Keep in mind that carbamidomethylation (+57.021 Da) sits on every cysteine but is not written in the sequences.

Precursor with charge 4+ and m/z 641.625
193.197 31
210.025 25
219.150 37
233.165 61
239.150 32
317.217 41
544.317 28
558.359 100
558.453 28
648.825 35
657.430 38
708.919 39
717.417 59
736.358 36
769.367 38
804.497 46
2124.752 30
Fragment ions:
| m/z | ion |
|---|---|
| 317.217 | y(3) +IGK |
| 558.359 | y(6) +GAI |
| 657.430 | y(7) +V |
| 804.497 | y(8) +F |
| 717.417 | b(12)++ |
| 239.150 | b(2)-H2O |
ID: QKPCDLPLRLLVPTQFVGAIIGK
ID confidence: 0.60

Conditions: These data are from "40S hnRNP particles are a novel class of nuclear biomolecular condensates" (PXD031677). The sample was obtained from Homo sapiens. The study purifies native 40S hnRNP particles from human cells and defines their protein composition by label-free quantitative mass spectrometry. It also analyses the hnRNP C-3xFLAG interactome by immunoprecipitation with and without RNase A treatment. The digesting enzyme was trypsin.